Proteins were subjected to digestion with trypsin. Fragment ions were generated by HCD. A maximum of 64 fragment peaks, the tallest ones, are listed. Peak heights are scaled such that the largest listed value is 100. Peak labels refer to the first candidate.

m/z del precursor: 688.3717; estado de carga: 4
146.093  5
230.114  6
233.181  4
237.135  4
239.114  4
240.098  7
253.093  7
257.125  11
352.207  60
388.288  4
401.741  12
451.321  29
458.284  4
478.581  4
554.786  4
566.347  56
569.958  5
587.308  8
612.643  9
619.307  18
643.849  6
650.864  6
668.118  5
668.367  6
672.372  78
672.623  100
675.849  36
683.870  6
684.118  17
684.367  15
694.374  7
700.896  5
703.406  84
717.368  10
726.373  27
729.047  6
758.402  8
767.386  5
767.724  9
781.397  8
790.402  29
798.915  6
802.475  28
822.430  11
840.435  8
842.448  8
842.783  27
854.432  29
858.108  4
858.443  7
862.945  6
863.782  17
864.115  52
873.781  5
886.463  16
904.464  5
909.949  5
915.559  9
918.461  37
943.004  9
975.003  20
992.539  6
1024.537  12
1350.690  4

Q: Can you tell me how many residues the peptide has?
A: Residue count: 17.

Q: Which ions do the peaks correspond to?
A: 451.321: y1 | 566.347: y2 | 703.406: y3 | 352.207: y3++ | 802.475: y4 | 401.741: y4++ | 915.559: y5 | 458.284: y5++ | 700.896: y9++ | 554.786: b6++ | 619.307: b7++ | 1350.690: b8 | 675.849: b8++ | 726.373: b9++ | 790.402: b10++ | 854.432: b11++ | 918.461: b12++ | 975.003: b13++ | 1024.537: b14++ | 729.047: b15+++ | 767.386: b16+++ | 717.368: b9-H2O++ | 781.397: b10-H2O++ | 909.949: b12-NH3++ | 672.372: parent-CH4SO++++ | 683.870: parent-H2O++++ | 684.118: parent-NH3++++ | 230.114: internal TQ | 237.135: internal VH | 253.093: internal HD | 257.125: internal QQ | 672.623: parent-CH4SO++++ M+1 | 684.367: parent-NH3++++ M+1 | 767.724: b16+++ M+1

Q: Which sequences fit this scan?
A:
* (+304.21)-LREEM(+15.99)EEITQQQLVHDK(+304.21) (0.99)

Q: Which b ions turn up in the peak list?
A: b6, b7, b8, b9, b10, b11, b12, b13, b14, b15 and b16.